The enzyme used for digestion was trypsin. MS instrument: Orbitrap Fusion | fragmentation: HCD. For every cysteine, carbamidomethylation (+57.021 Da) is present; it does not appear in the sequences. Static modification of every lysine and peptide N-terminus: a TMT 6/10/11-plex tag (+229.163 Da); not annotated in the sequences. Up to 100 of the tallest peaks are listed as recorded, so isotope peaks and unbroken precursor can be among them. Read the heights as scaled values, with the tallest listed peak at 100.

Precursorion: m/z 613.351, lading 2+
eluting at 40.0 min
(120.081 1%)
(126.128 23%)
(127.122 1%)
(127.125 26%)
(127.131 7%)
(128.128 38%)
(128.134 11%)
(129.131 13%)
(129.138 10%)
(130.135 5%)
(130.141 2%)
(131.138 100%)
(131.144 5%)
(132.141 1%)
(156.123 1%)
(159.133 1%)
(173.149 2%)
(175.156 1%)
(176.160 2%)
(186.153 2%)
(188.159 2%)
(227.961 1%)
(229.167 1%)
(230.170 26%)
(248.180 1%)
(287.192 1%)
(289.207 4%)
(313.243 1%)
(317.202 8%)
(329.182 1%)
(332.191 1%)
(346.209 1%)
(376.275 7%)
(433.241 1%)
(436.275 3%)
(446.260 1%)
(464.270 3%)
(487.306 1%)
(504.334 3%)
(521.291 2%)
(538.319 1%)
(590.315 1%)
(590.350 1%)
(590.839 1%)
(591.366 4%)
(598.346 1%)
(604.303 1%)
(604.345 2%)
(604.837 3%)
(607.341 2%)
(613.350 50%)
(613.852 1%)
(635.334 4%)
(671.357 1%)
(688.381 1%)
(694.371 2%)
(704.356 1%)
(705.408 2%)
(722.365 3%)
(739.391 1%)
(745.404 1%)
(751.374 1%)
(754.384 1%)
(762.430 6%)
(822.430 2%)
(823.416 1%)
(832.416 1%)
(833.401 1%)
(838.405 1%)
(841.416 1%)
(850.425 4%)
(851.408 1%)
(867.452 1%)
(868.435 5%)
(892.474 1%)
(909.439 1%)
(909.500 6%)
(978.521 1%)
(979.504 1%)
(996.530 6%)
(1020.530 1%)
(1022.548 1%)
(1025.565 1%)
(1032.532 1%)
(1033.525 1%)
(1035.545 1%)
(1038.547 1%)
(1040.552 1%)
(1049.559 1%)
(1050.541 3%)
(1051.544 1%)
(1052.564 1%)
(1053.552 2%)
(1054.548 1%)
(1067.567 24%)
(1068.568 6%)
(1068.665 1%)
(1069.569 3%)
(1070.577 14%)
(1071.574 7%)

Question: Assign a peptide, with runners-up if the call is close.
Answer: {"SFGNSQK": "99%"}

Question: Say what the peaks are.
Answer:
imm F 120.081
reporter 126.128
reporter 127.122
reporter 127.125
reporter 127.131
reporter 128.128
reporter 128.134
reporter 129.131
reporter 129.138
reporter 130.135
reporter 130.141
reporter 131.138
reporter 131.144
reporter isotope 132.141
tag ion 230.170
a1 289.207
b1 317.202
y1 376.275
a2 436.275
b2-18 446.260
b2 464.270
y2-17 487.306
y2 504.334
b3 521.291
y3 591.366
precursor-18^2 604.345
precursor-17^2 604.837
a4 607.341
precursor^2 613.350
precursor^2 isotope 613.852
b4 635.334
y4-17 688.381
a5 694.371
b5-18 704.356
y4 705.408
b5 722.365
y5-17 745.404
y5 762.430
a6 822.430
b6-18 832.416
b6-17 833.401
b6 850.425
y6-17 892.474
y6 909.500

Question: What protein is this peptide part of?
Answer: RE15579p (tyn, Q8MS37), residues 224 to 230 (shared; other genes: 1).

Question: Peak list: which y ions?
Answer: y1, y2, y3, y4, y5 and y6.

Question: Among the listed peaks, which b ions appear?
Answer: b1, b2, b3, b4, b5 and b6.